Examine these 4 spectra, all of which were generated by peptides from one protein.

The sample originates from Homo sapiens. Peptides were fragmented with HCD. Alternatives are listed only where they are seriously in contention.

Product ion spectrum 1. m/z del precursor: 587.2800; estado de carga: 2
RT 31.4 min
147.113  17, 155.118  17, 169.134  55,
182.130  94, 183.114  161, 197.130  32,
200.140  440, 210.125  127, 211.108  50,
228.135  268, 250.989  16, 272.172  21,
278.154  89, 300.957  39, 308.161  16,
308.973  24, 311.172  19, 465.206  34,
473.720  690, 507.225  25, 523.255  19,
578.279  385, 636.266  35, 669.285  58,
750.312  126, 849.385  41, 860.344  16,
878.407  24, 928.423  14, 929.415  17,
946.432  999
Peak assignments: y1 +K = 147.113; y2 +M = 278.154; y4 +ND = 507.225; y5 +E = 636.266; y6 +N = 750.312; y7 +V = 849.385; y8 +P = 946.432; y8^2+ = 473.720; y9^2+ +V = 523.255; b2 +QV = 228.135; y8-H2O = 928.423; y8-NH3 = 929.415; y8-NH3^2+ = 465.206; b2-H2O = 210.125; b2-NH3 = 211.108; b3-NH3 = 308.161; b8-H2O = 878.407; a2 = 200.140; precursor-H2O^2+ = 578.279; internal VP-CO = 169.134; internal VP = 197.130; internal PVN = 311.172; internal PVNEND = 669.285
Best candidate: QVPVNENDMK
Confidence: highly likely

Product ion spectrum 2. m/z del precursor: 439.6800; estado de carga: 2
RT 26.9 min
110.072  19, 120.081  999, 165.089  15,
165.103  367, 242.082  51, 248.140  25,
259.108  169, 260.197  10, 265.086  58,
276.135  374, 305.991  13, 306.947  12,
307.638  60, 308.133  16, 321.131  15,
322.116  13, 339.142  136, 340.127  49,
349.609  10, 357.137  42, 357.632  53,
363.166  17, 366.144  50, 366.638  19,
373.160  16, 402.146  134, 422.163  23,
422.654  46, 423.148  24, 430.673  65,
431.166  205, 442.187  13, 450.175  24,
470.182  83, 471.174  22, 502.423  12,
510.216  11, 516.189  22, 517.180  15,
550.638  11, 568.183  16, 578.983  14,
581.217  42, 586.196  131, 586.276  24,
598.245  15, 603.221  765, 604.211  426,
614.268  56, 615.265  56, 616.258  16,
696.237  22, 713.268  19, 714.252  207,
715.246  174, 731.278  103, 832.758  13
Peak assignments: y2 +MD = 265.086; y3 +H = 402.146; y4 +N = 516.189; y5 +S = 603.221; y6 +Q = 731.278; y6^2+ = 366.144; b2 +FQ = 276.135; b3 +S = 363.166; b5 +NH = 614.268; b5^2+ = 307.638; b6^2+ +M = 373.160; y5-NH3 = 586.196; y6-H2O = 713.268; y6-NH3 = 714.252; y6-H2O^2+ = 357.137; y6-NH3^2+ = 357.632; b2-NH3 = 259.108; a2 = 248.140; a5 = 586.276; precursor-H2O^2+ = 430.673; precursor-NH3^2+ = 431.166; internal SNH-H2O = 321.131; internal SNH = 339.142; internal SNHM = 470.182; immonium H = 110.072; immonium F = 120.081
Best candidate: FQSNHMD
Confidence: highly likely

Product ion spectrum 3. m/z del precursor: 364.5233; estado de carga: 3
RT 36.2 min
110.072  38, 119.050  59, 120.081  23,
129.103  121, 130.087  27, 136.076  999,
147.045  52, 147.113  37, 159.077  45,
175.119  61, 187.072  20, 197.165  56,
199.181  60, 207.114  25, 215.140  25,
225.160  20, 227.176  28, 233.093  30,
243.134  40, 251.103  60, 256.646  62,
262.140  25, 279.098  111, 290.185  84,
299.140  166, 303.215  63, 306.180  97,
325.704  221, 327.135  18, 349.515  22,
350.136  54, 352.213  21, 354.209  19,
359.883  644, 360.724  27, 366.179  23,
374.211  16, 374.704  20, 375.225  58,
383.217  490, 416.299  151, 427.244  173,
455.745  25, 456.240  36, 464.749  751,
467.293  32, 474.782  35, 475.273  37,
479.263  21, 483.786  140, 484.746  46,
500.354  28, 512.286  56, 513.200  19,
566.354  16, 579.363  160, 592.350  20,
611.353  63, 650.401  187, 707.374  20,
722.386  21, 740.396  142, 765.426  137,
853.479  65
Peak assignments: y1 +R = 175.119; y2 +K = 303.215; y3 +L = 416.299; y4 +Y = 579.363; y4^2+ = 290.185; y5 +A = 650.401; y5^2+ = 325.704; y6 +D = 765.426; y6^2+ = 383.217; y7^2+ +Y = 464.749; b2 +YY = 327.135; b4 +DA = 513.200; y6-H2O^2+ = 374.211; y6-NH3^2+ = 374.704; y7-H2O^2+ = 455.745; y7-NH3^2+ = 456.240; a2 = 299.140; internal DA-CO = 159.077; internal DA = 187.072; internal YD-CO = 251.103; internal YD = 279.098; internal YDA = 350.136; immonium Y = 136.076
Best candidate: YYDAYLKR
Confidence: almost certain

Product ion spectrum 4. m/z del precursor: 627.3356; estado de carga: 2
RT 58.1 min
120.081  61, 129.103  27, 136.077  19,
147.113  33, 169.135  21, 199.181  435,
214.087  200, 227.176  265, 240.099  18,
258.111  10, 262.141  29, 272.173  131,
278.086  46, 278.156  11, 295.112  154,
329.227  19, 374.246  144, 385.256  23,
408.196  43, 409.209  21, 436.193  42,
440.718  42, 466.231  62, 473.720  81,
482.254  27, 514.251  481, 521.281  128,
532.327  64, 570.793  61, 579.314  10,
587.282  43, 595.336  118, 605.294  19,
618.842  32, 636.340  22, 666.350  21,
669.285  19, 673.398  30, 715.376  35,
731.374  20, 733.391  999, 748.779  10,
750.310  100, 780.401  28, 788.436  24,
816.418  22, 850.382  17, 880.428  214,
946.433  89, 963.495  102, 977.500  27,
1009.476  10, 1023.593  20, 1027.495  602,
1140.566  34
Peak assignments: y1 +K = 147.113; y2 +D = 262.141; y3 +F = 409.209; y4 +G = 466.231; y5 +L = 579.314; y6 +G = 636.340; y7 +P = 733.391; y8 +M(ox) = 880.428; y8^2+ = 440.718; y9 +F = 1027.495; y9^2+ = 514.251; y10^2+ +I = 570.793; b2 +LI = 227.176; b3 +F = 374.246; b4 +M(ox) = 521.281; b7 +PGL = 788.436; y1-H2O = 129.103; y7-H2O = 715.376; y9-CH4SO = 963.495; y9-H2O = 1009.476; y9-CH4SO^2+ = 482.254; a2 = 199.181; precursor-CH4SO^2+ = 595.336; internal FM(ox) = 295.112; internal IFM(ox) = 408.196; internal PGLGFD = 587.282; immonium F = 120.081
Best candidate: LIFM(ox)PGLGFDK
Confidence: almost certain

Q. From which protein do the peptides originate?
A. 5-formyltetrahydrofolate cyclo-ligase (MTHFS, P49914).

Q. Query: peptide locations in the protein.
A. FQSNHMD (85-91), LIFMPGLGFDK (131-141), YYDAYLKR (152-159), QVPVNENDMK (182-191).

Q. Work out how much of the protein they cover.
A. They cover 18% of the protein, 36 of its 203 residues.